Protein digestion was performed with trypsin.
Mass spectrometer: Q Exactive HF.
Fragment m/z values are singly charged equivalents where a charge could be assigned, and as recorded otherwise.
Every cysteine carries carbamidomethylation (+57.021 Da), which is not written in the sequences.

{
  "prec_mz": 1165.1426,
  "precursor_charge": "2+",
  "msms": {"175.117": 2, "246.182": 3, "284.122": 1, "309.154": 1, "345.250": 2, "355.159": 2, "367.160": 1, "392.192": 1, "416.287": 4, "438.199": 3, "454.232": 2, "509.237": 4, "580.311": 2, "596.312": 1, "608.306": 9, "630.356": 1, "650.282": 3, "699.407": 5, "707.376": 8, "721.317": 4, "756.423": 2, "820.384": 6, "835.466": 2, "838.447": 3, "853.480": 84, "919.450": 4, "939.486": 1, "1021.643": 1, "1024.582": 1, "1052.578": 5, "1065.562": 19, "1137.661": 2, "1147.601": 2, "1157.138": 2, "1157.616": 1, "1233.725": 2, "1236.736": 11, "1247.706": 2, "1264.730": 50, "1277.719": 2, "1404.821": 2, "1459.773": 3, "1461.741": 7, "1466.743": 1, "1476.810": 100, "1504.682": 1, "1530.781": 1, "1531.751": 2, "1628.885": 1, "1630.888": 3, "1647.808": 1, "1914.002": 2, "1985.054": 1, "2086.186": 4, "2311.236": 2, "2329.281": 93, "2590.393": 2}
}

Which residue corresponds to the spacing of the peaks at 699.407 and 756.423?
Measured gap 57.016 versus residue mass 57.021: a match to glycine (G).

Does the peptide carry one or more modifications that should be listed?
No, none.

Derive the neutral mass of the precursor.
Computed: 2328.271 Da. Method: (m/z − 1.00728) × 2.

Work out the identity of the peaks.
1476.81 is b13; 2329.28 is prec; 853.48 is y9; 1264.73 is b11; 1065.56 is y11; 1236.74 is a11; 699.41 is y7; 1052.58 is b9; 509.24 is internal-PGPGEA; 2086.19 is y20; 416.29 is y4; 246.18 is y2; 438.20 is internal-PGPGE; 1630.89 is b15; 838.45 is b7; 1459.77 is b13-NH3; 835.47 is y9-H2O; 1147.60 is y12-NH3; 1914.00 is b18; 345.25 is y3; 454.23 is internal-PGEAV; 1247.71 is b11-NH3; 1277.72 is y13; 756.42 is y8; 630.36 is y13-H2O^2; 596.31 is b5; 367.16 is internal-PDPG; 939.49 is b8; 309.15 is internal-PGPG; 1985.05 is b19; 1024.58 is a9

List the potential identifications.
NEPVRLETILVPDPGPGEAVVK
ID confidence: 99%

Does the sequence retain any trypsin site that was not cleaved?
Missed cleavages: 1; C-terminal to R5.

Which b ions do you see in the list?
b5, b7, b8, b9, b11, b13, b15, b18 and b19.